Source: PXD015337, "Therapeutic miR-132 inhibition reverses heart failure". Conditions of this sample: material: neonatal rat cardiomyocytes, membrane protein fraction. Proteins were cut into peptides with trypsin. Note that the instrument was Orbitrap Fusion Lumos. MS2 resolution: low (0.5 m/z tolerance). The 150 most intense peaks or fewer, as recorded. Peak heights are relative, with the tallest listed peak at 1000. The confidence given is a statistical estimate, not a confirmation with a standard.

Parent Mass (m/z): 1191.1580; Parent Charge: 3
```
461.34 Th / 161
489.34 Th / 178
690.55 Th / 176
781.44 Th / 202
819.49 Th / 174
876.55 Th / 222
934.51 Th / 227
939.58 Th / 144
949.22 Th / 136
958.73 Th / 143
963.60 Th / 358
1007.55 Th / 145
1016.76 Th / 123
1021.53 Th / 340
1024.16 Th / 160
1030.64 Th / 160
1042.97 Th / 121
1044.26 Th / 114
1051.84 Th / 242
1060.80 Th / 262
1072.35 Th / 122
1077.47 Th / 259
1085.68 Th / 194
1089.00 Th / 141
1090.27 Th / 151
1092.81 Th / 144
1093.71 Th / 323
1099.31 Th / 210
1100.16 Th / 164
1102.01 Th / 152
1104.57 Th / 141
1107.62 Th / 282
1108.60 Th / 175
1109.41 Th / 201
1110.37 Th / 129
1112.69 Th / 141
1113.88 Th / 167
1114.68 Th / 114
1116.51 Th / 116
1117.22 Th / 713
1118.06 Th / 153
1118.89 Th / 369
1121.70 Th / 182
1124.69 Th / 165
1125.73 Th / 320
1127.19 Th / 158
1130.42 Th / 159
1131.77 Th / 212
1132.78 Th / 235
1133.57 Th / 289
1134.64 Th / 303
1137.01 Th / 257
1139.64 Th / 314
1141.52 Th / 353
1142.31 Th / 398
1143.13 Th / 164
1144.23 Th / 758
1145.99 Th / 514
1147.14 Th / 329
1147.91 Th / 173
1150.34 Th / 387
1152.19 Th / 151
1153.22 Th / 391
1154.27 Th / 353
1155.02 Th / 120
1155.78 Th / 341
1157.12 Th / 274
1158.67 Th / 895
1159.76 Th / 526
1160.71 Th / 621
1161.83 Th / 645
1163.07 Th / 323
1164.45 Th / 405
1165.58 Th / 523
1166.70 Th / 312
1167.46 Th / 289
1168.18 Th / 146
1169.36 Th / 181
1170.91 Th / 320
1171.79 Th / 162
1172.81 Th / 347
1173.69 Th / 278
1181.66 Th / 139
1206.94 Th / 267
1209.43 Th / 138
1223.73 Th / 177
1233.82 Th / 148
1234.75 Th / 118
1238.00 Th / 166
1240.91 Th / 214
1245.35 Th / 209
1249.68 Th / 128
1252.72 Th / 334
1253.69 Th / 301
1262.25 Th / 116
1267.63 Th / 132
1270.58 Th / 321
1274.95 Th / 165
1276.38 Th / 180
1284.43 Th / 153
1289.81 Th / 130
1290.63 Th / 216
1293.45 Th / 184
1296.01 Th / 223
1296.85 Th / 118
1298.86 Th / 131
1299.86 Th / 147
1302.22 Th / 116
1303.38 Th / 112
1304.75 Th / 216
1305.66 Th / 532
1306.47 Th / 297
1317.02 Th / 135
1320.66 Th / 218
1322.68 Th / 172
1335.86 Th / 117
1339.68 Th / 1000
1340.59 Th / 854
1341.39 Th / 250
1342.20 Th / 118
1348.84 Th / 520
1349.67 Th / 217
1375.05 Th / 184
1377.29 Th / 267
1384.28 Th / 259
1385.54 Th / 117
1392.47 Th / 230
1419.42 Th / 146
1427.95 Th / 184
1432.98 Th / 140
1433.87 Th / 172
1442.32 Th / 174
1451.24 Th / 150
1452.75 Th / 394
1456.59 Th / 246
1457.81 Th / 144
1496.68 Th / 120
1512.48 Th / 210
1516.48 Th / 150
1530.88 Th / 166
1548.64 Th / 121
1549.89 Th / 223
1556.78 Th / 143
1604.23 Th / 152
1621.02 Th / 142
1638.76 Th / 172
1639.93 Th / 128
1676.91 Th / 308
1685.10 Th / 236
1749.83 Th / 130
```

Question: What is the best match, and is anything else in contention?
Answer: KEGGGDSSASSPTEEEQEQGEISAC(cam)SDEGTAQEGK 0.99

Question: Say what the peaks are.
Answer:
461.34	y4
690.55	y7
819.49	y8
876.55	b10
934.51	y9
963.60	b11
1021.53	y10
1060.80	b21++ or b12
1117.22	b22++
1141.52	y21++
1160.71	b23++
1161.83	b13
1181.66	y11
1252.72	y12
1253.69	y12 isotope
1276.38	b25++
1290.63	b14
1339.68	y13
1340.59	y13 isotope
1348.84	y25++
1377.29	b27++
1392.47	y26++
1427.95	y27++
1452.75	y14
1548.64	b16
1638.76	y16
1639.93	y16 isotope
1676.91	b17
1685.10	b33++

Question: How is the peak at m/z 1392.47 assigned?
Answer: The ion y26++ gives the peak at m/z 1392.47; it corresponds to the last 26 residues (SSPTEEEQEQGEISACSDEGTAQEGK), charge 2+.